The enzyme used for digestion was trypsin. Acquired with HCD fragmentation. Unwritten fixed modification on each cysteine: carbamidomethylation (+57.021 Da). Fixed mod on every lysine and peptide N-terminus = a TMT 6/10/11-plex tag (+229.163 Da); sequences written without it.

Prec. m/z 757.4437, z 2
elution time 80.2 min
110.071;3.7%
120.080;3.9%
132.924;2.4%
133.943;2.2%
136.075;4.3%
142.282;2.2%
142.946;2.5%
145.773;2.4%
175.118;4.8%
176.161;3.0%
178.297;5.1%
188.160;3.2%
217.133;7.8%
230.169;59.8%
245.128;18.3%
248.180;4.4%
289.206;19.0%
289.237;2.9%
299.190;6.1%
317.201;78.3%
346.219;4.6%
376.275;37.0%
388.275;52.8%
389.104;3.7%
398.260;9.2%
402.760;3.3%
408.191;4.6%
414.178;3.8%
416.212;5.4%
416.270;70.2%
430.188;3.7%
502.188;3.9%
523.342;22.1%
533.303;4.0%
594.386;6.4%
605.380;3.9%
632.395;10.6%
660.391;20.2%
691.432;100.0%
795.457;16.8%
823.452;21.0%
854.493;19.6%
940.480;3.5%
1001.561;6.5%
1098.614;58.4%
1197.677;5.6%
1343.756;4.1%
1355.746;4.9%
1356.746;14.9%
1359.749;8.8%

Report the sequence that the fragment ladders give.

The precursor, m/z 757.4437 with charge state 2+, has neutral mass 1512.873 Da.

y ladder (C-terminus first), start = water + proton (19.018):
y1 376.275: +357.257 = K(+229.16)
y2 523.342: +147.067 = F
y4 691.432: +168.090 = a gap (could be A + P, in either order)
y5 854.493: +163.061 = Y
y6 1001.561: +147.068 = F
y7 1098.614: +97.053 = P
y8 1197.677: +99.063 = V
Remainder from the last y ion to MH+: 316.20 = S with the terminal +229.16

From the N-terminus, the b series, with one proton (1.007) as its origin:
b1 317.201: +316.194 = S with the terminal +229.16
b2 416.270: +99.069 = V
b4 660.391: +244.121 = a gap (could be F + P, or L/I + M, in either order)
b5 823.452: +163.061 = Y

That gives SVPFY<168.090>FK; these steps do not settle the rest.

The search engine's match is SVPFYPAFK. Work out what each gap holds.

PA accounts for the 168.090 gap (calc. 168.090).
Whole peptide: calculated 1512.875 Da, measured 1512.873.

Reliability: 99%
Fragment ions: 691.432 = y4; 317.201 = b1; 416.270 = b2; 230.169 = whole tag; 1098.614 = y7; 388.275 = a2; 376.275 = y1; 523.342 = y2; 823.452 = b5; 660.391 = b4; 854.493 = y5; 289.206 = a1; 245.128 = int PF; 795.457 = a5; 632.395 = a4; 398.260 = b2-H2O; 217.133 = int PF-CO; 1001.561 = y6; 1197.677 = y8; 346.219 = y4 2+; 408.191 = int PFY; 136.075 = imm Y; 120.080 = imm F